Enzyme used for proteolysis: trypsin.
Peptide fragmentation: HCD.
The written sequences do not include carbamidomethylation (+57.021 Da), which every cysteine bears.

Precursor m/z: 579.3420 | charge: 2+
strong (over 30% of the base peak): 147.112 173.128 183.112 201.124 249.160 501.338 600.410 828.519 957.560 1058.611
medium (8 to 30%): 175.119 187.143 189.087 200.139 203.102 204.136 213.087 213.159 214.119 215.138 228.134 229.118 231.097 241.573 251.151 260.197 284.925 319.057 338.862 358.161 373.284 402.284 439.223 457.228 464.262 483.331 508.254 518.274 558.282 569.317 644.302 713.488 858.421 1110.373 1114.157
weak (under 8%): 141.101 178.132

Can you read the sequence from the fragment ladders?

Precursor record: m/z 579.3420 | charge 2+ | neutral mass 1156.669 Da.

Beginning at water plus a proton (19.018), read the y ions from the C-terminus:
y1 147.112: +128.094 = K
y2 260.197: +113.085 = L/I
y3 373.284: +113.087 = L/I
y4 501.338: +128.054 = Q
y5 600.410: +99.072 = V
y6 713.488: +113.078 = L/I
y7 828.519: +115.031 = D
y8 957.560: +129.041 = E
y9 1058.611: +101.051 = T
Gap between the last y ion and the whole peptide (MH+): 99.07 = V

b series, read from the N-terminus, beginning at a proton (1.007):
b2 201.124: +200.117 = a gap that could be L/I + S, or T + V
b 558.282: +357.158 = unidentified residues

The peptide assignment is VTEDLVQILK, for which the calculated mass is 1156.670 Da. The steps do not tell L from I, so the letters chosen there are not shown by the ladders.

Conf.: 0.99
Fragment assignments: 147.112 -> y1; 260.197 -> y2; 373.284 -> y3; 501.338 -> y4; 600.410 -> y5; 713.488 -> y6; 828.519 -> y7; 957.560 -> y8; 1058.611 -> y9; 201.124 -> b2; 558.282 -> b5; 483.331 -> y4-H2O; 183.112 -> b2-H2O; 173.128 -> a2; 200.139 -> internal-VQ-CO; 203.102 -> internal-TE-CO; 213.087 -> internal-TE-H2O; 213.159 -> internal-LV; 228.134 -> internal-VQ; 229.118 -> internal-DL; 231.097 -> internal-TE; 358.161 -> internal-EDL; 457.228 -> internal-EDLV